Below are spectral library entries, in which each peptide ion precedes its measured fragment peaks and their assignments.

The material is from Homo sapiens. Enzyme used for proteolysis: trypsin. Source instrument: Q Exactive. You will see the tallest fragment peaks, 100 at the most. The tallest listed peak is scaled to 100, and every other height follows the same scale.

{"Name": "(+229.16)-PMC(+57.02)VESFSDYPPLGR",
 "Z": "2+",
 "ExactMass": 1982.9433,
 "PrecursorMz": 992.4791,
 "ions": [[104.963, 2], [109.511, 2], [110.067, 4], [112.083, 7], [115.082, 4], [116.066, 4], [117.704, 2], [118.486, 2], [120.081, 14, "F immonium"], [121.928, 2], [132.136, 3], [133.580, 3], [135.334, 3], [136.076, 25, "Y immonium"], [141.097, 5], [155.075, 5], [158.092, 12, "y1-NH3"], [167.112, 5], [172.101, 9], [173.143, 6], [175.119, 27, "y1"], [176.154, 3], [178.251, 21], [183.149, 15, "internal PL-CO"], [186.151, 9], [188.159, 11], [195.538, 3], [199.070, 3], [207.113, 8, "internal SF-CO"], [211.144, 9, "internal PL"], [229.167, 4], [230.170, 96, "intact tag"], [232.111, 5], [232.139, 8, "y2"], [235.108, 4, "internal SF"], [248.180, 7], [251.436, 4], [255.145, 4], [261.123, 8, "internal YP"], [285.193, 9], [286.175, 5], [308.196, 12, "internal PPL"], [312.637, 4], [327.220, 6, "b1"], [361.549, 4], [365.217, 9, "internal PPLG"], [376.275, 5], [382.244, 22], [425.250, 13, "y4-NH3"], [425.924, 4], [430.268, 18, "a2"], [442.277, 14, "y4"], [458.263, 20, "b2"], [479.297, 28], [505.276, 4], [506.372, 4], [522.302, 28, "y5-NH3"], [527.285, 11], [539.330, 44, "y5"], [590.298, 24, "a3"], [618.294, 40, "b3"], [684.380, 5], [689.367, 13, "a4"], [702.393, 100, "y6"], [717.360, 19, "b4"], [818.409, 8, "a5"], [846.405, 25, "b5"], [905.439, 6, "a6"], [915.424, 10, "b6-H2O"], [933.436, 16, "b6"], [1052.508, 7, "a7"], [1080.508, 6, "b7"], [1138.546, 10, "y10"], [1282.565, 33, "b9"], [1954.583, 5]]}
Estimated probability: 99%

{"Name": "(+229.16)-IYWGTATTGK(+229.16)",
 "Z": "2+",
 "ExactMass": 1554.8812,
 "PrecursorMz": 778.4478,
 "ions": [[110.072, 7], [116.287, 1], [120.073, 2], [132.142, 6], [132.861, 1], [136.066, 4], [159.080, 5], [173.138, 4], [175.143, 1], [176.160, 8], [186.153, 5], [188.161, 7], [191.077, 1], [229.167, 2], [230.170, 100, "intact tag"], [233.164, 1], [248.180, 20], [315.259, 27, "a1"], [342.269, 1], [343.254, 39, "b1"], [351.153, 1], [376.274, 10, "y1"], [433.296, 9, "y2"], [462.327, 1], [464.200, 2], [478.325, 4, "a2"], [490.323, 6], [506.317, 19, "b2"], [520.330, 2], [534.344, 7, "y3"], [603.416, 1], [635.391, 5, "y4"], [652.353, 1], [664.401, 2, "a3"], [685.367, 1], [692.393, 4, "b3"], [706.431, 5, "y5"], [749.419, 2, "b4"], [750.424, 4], [807.482, 2, "y6"], [833.472, 2], [850.464, 2, "b5"], [864.499, 9, "y7"], [922.508, 1], [960.548, 1], [1015.523, 1], [1050.581, 6, "y8"], [1055.935, 1], [1196.640, 1], [1213.645, 2, "y9"], [1214.641, 11], [1327.728, 2], [1398.762, 2], [1399.774, 7], [1401.771, 5]]}
Estimated probability: 99%